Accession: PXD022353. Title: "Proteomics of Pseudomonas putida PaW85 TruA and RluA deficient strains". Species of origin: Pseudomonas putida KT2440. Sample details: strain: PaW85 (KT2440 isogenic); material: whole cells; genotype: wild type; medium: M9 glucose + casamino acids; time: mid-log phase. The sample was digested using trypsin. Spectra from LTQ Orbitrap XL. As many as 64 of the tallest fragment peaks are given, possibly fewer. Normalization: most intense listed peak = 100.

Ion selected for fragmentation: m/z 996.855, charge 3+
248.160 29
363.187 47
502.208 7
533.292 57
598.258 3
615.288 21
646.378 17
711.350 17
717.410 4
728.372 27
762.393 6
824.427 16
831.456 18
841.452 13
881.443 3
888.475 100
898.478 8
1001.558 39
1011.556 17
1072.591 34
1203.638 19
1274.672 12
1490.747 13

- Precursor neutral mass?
  Multiplying (m/z − 1.00728) by 3 gives a neutral mass of 2987.543 Da.

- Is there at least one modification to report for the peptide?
  Yes, specifically carbamidomethylation on C2.

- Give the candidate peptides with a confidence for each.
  {"IC[Carbamidomethyl]NNLLLGISMIGVSEAMALGNALGIDTK": "secure"}

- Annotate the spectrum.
  248.160	y2
363.187	y3
502.208	b4
533.292	y5
598.258	b5-17
615.288	b5
646.378	y6
711.350	b6-17
717.410	y7
728.372	b6
824.427	b7-17
831.456	y8
841.452	b7
881.443	b8-17
888.475	y9
898.478	b8
1001.558	y10
1011.556	b9
1072.591	y11
1203.638	y12
1274.672	y13
1490.747	y15

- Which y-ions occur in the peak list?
  y2, y3, y5, y6, y7, y8, y9, y10, y11, y12, y13 and y15.

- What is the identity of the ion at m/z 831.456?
  Ion y8 is the peak at m/z 831.456: the last 8 residues (NALGIDTK), charge 1+.

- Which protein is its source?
  3-hydroxyisobutyrate dehydrogenase (mmsB, Q88E02), residues 171 to 199.

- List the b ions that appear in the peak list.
  b4, b5, b6, b7, b8 and b9.